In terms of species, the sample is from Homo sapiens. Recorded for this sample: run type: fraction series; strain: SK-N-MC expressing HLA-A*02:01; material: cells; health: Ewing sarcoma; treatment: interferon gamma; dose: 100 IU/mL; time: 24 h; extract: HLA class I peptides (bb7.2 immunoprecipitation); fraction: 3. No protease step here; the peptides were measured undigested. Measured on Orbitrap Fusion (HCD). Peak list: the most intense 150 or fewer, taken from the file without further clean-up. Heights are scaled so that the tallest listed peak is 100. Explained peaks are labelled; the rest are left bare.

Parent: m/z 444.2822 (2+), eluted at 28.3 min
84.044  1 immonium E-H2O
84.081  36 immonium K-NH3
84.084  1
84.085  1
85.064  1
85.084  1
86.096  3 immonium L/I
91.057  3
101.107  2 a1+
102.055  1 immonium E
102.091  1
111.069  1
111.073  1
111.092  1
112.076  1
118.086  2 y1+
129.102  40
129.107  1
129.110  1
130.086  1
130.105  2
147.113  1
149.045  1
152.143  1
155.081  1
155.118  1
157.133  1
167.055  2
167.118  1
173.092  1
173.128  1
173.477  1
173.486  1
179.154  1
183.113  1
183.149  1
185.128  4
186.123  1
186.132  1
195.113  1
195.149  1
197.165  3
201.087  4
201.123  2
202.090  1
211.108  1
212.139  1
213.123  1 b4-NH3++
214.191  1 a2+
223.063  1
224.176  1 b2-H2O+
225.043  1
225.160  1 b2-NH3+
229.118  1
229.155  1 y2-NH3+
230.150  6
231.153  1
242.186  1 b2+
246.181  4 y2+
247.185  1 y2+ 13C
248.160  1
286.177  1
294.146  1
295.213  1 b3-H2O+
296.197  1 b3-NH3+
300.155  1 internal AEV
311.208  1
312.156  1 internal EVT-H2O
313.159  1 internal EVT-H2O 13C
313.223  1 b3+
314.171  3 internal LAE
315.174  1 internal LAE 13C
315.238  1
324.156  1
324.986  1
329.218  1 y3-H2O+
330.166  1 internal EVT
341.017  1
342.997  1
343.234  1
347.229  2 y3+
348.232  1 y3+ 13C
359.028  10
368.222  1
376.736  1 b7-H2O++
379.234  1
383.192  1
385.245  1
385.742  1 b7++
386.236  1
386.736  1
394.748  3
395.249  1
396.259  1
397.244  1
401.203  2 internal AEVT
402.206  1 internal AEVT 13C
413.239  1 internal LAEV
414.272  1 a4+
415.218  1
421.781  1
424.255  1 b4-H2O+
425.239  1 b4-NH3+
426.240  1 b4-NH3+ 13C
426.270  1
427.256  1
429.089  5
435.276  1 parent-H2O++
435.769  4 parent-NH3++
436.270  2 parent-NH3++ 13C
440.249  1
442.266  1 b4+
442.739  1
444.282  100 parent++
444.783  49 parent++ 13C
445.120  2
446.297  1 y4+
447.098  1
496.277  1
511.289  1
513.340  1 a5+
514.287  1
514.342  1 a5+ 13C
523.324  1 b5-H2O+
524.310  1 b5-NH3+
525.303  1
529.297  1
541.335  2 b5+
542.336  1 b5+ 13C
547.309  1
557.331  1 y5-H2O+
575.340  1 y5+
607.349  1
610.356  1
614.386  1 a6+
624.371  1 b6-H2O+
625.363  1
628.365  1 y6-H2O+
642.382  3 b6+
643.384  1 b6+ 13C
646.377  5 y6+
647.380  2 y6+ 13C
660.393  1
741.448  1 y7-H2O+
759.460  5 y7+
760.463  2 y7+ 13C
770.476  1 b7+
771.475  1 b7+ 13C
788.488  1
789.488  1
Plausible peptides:
1. KLAEVTKV 99%
Molecular formula: C40H74N10O12 | Calculated monoisotopic mass: 886.5488 Da | Protein match: Ribonucleoside-diphosphate reductase large subunit (RRM1, P23921) | Protein positions: 465-472 | Taxon: Homo sapiens | Precursor neutral mass: 886.550 Da